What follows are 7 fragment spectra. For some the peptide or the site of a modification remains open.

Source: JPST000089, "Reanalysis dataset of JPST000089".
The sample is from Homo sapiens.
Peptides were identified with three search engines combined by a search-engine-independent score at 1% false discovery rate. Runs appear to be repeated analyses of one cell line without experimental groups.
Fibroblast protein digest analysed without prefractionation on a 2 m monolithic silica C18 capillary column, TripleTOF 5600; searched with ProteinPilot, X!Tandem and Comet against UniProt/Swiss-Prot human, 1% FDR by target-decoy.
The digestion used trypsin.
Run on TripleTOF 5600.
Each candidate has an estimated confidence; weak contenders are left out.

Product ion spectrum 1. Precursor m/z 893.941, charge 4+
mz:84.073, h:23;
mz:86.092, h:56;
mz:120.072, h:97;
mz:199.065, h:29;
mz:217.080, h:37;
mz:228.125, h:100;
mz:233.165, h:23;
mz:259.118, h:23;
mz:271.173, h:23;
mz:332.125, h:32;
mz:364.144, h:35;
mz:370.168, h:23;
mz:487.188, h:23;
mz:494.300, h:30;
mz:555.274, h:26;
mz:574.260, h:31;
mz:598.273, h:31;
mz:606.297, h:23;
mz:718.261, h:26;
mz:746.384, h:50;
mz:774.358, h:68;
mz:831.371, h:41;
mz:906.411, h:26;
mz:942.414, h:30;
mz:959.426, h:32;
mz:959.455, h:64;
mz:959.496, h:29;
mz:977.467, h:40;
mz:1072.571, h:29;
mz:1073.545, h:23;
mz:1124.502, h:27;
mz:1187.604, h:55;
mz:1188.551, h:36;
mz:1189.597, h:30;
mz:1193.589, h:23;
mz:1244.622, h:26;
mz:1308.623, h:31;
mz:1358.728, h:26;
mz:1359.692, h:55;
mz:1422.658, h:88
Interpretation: KLDTNSDGQLDFSEFLNLIGGLAM[Oxidation]AC[Carbamidomethyl]HDSFLK - 0.90
Monoisotopic mass: 3571.6963 Da
Organism: Homo sapiens
Fragment ions: y13 (1422.658); b7 (774.358); b9 (959.455); y6 (746.384); b8 (831.371); y8 (977.467); y8-H2O (959.426); y11 (1308.623); y10++ (598.273); b9-NH3 (942.414); b22++ (1189.597); y4 (494.300); y9 (1124.502); y11-CH4SO (1244.622); b5-NH3 (555.274); y7 (906.411); y21++ (1193.589)

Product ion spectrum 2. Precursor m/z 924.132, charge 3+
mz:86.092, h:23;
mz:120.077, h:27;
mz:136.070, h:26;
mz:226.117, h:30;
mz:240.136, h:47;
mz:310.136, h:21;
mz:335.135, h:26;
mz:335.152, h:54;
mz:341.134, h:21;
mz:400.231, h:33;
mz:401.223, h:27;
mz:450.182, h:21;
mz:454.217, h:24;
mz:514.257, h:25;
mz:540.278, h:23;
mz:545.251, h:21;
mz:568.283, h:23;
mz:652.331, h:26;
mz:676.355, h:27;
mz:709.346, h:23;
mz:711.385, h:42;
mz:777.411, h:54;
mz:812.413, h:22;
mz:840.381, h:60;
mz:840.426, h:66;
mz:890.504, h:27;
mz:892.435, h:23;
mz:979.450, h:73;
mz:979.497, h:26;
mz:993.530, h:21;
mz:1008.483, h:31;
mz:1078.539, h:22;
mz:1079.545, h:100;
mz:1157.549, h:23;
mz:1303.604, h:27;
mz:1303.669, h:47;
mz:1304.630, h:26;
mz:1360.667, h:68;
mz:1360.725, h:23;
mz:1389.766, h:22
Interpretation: MPGTDAPGIPAALAFGPQVSDTLLDC[Carbamidomethyl]R - 0.90
Monoisotopic mass: 2769.3466 Da
Organism: Homo sapiens
Fragment ions: b12 (1079.545); y8 (979.450); y12 (1360.667); b9 (840.381); y2 (335.152); y6 (777.411); int(PAA) (240.136); y11 (1303.669); b11 (1008.483); y5 (676.355); y11++ (652.331); y7 (892.435); y9 (1078.539); y3 (450.182); y4-H2O (545.251)

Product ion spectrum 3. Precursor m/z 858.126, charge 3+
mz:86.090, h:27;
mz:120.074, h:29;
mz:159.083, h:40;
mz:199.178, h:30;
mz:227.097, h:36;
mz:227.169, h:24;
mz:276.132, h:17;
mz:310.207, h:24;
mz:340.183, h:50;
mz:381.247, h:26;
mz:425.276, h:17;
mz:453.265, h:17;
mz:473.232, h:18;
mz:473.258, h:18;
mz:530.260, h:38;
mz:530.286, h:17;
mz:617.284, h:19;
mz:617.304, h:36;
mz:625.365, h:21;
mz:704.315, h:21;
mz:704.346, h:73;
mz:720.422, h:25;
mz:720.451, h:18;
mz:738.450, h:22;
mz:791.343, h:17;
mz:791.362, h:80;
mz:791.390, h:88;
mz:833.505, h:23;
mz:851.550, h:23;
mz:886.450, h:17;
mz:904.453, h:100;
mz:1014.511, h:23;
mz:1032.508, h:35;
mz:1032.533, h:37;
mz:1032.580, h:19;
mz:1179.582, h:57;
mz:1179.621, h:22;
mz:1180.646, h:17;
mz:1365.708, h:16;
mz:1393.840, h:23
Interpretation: LLTAPELILDQWFQLSSSGPNSR - 0.90
Monoisotopic mass: 2571.3333 Da
Organism: Homo sapiens
Fragment ions: y9 (904.453); y8 (791.362); y7 (704.346); y11 (1179.582); y5 (530.260); y6 (617.304); y10 (1032.508); a2 (199.178); b4-H2O (381.247); b7-H2O (720.422); b3-H2O (310.207); y10-H2O (1014.511); b8-H2O (833.505); b7 (738.450); b6 (625.365); y4 (473.258); y9-H2O (886.450)

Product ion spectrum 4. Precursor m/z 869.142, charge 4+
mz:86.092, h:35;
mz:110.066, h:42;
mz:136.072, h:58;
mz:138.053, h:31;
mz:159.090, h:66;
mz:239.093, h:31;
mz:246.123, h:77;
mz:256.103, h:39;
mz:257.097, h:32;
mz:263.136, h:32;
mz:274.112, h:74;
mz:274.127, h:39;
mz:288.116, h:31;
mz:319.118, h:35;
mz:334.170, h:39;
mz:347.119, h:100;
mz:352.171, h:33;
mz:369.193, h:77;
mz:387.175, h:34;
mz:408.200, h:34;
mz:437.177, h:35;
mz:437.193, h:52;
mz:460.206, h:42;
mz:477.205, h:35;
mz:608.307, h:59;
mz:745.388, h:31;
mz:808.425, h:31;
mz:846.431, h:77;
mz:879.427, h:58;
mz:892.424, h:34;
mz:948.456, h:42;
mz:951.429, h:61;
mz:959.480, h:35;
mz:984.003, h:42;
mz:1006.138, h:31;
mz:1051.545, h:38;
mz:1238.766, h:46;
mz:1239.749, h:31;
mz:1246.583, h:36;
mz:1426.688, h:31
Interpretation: WC[Carbamidomethyl]IYPTYDYTHC[Carbamidomethyl]LC[Carbamidomethyl]DSIEHITHSLC[Carbamidomethyl]TK - 0.60 / something unlisted - 0.40
Fragment ions: b2 (347.119); Imm-W (159.090); y5 (608.307); b3 (460.206); y8 (959.480); a2 (319.118)

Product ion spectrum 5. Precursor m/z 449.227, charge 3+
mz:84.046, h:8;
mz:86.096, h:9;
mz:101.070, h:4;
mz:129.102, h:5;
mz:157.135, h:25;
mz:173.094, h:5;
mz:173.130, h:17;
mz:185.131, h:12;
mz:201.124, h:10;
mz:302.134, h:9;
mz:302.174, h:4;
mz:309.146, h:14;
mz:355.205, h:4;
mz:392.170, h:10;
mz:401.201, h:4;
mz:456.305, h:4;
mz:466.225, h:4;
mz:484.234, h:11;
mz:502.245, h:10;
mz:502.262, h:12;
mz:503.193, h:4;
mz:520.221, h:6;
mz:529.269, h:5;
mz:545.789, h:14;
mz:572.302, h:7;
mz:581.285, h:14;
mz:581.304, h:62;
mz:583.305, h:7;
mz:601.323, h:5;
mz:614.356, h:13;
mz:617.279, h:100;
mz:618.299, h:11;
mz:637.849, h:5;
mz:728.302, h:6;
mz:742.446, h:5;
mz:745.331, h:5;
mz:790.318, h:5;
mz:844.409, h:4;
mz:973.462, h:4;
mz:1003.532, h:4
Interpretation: TVTAEVQPQC[Carbamidomethyl]GR - 0.99
Monoisotopic mass: 1344.6456 Da
Organism: Homo sapiens
Fragment ions: y5 (617.279); a2 (173.130); y5++ (309.146); b5-H2O (484.234); b5 (502.245); y3 (392.170); b2 (201.124); int(TAE) (302.134); Imm-E-H2O (84.046); b6-H2O (583.305); y6-NH3 (728.302); y4 (520.221); b6 (601.323); y6 (745.331); int(VTAE) (401.201); y4-NH3 (503.193); y7 (844.409); y8 (973.462); Imm-Q (101.070); b3 (302.174)

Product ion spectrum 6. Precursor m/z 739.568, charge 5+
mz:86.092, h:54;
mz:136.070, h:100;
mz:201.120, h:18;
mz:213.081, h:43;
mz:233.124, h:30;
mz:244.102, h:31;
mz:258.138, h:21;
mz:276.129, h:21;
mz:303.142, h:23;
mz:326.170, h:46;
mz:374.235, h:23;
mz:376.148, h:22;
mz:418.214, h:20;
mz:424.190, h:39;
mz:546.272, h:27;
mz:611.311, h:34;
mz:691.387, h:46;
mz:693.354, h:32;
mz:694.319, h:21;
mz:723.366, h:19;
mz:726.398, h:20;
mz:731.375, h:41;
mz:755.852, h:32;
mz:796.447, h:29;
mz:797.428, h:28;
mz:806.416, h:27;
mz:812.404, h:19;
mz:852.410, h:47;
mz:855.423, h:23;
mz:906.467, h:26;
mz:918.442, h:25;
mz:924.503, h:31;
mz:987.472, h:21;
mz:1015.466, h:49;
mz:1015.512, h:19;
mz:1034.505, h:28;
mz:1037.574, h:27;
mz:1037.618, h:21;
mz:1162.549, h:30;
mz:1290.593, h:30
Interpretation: YRPGYGTGYFQYGLPDLVADPYYIQASTYVQK - 0.90
Monoisotopic mass: 3692.7828 Da
Organism: Homo sapiens
Fragment ions: b9 (1015.466); b8 (852.410); int(PYY) (424.190); int(PDLVAD) (611.311); b13++ (755.852); y8 (924.503); b10 (1162.549); b11 (1290.593); y9 (1037.574); y8-H2O (906.467); b16++ (918.442); y3 (374.235); b2-NH3 (303.142); b6 (694.319); a9 (987.472); b14++ (812.404); b18-H2O++ (1015.512)

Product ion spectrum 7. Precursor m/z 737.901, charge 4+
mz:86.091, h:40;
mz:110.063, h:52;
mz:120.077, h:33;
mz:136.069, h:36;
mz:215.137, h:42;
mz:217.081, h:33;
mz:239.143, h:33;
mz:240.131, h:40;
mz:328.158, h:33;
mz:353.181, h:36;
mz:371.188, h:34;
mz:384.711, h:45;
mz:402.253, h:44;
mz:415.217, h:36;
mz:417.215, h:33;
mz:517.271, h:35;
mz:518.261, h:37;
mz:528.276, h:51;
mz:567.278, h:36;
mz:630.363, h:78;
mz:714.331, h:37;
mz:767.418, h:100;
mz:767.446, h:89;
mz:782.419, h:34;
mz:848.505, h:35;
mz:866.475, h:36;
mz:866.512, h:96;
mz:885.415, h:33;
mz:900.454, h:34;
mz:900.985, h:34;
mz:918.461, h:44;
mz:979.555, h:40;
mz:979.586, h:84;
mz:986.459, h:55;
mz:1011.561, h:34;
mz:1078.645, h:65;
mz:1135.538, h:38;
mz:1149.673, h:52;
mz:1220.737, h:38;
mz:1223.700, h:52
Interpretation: ELQKPDSFHSLTPTFAAVLVHIDNLR - 0.90
Monoisotopic mass: 2947.5556 Da
Organism: Homo sapiens
Fragment ions: y6 (767.418); y5 (630.363); y9 (1078.645); y10 (1149.673); y3 (402.253); a2 (215.137); y8 (979.555); b3-H2O (353.181); y7 (866.475); y4 (517.271); b16++ (900.454); b3 (371.188); int(PTFA) (417.215)